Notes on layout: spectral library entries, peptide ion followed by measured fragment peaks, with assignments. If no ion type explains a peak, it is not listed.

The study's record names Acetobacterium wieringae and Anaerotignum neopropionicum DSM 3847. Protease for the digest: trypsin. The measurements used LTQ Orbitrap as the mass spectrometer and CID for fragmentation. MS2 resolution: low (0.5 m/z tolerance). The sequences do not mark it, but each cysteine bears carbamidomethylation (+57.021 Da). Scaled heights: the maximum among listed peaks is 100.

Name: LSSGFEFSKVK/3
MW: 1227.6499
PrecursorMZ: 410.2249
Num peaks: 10
183.05 3 b2-H2O
201.14 7 b2
304.72 2 y5++
337.67 17 y9-H2O+++
471.52 7 y8++
505.99 18 y9-H2O++
514.94 100 y9++
549.38 3 y10-H2O++
558.64 62 y10++
608.62 2 y5
Confidence in the match: 99%

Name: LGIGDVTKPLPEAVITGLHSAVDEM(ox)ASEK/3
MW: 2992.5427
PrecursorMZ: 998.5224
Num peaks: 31
555.24 2 b6
656.39 4 b7
692.24 5 y6-H2O
710.42 13 y6
711.45 4 y6 isotope
745.94 3 y14++
784.37 9 b8
785.50 2 b8 isotope
825.20 7 y7
924.30 6 y8
956.74 22 b19++
977.49 100 b10-NH3 or y9-H2O
1035.62 3 b21++
1073.47 11 b11-H2O
1082.45 19 y10
1083.32 5 y10 isotope
1085.25 17 b22++
1096.66 11 y21-H2O++
1105.91 32 y21++
1142.85 30 b23++
1169.82 10 y22++
1206.93 8 b24++
1219.68 24 y11
1316.28 5 b26++
1389.57 13 y13
1424.51 12 b28++
1490.69 10 y14
1603.73 3 y15
1604.80 4 b16
1775.04 12 b18
1775.98 2 b18 isotope
Confidence in the match: 99%

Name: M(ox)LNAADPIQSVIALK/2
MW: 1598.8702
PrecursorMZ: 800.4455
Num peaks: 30
260.15 2 y2
261.21 7 b2
331.32 6 y3
357.17 3 b3-H2O
375.25 10 b3
436.30 6 y8++
444.32 6 y4
446.32 19 b4
500.33 10 b5-NH3
517.28 24 b5
543.43 4 y5
614.24 3 b6-H2O
615.27 13 b6-NH3
630.50 7 y6
632.30 31 b6
670.73 12 y13++
712.31 4 b7-NH3
758.55 8 y7
842.49 6 b8
871.47 3 y8
968.55 100 y9
970.58 4 b9
1083.49 96 y10
1154.60 58 y11
1225.79 37 y12
1251.60 2 b12-H2O
1252.67 2 b12-NH3
1269.64 15 b12
1339.63 35 y13
1453.61 13 b14
Confidence in the match: 99%

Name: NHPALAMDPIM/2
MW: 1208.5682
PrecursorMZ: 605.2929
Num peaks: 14
252.15 4 b2
263.09 86 y2
360.29 33 y3
361.32 2 y3 isotope
474.30 61 b9++
530.76 100 b10++
533.24 16 b5
596.32 27 precursor-H2O++
677.14 14 y6
735.41 48 b7
850.36 82 b8
929.57 10 b9-H2O
947.41 14 b9
1060.43 49 b10
Confidence in the match: 99%

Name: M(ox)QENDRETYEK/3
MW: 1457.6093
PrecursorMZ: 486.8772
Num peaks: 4
413.21 11 y6++
519.15 5 b4
527.80 33 y8++
592.51 100 y9++ or b9++
Confidence in the match: 99%

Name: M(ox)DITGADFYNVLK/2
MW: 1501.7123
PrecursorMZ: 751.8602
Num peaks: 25
260.24 2 y2
263.07 7 b2
358.11 3 b3-H2O
376.19 32 b3
473.29 5 y4
477.28 7 b4
485.41 10 y8++
636.38 7 y5
702.28 3 b7-H2O
720.12 8 b7
721.08 3 b7 isotope
742.73 29 precursor-H2O++
783.48 10 y6
867.48 3 b8
898.48 21 y7
969.47 11 y8
1026.45 48 y9
1030.46 7 b9
1127.51 100 y10
1144.41 4 b10
1226.43 3 b11-NH3
1240.59 12 y11
1243.61 6 b11
1355.74 4 y12
1356.50 7 b12
Confidence in the match: 90%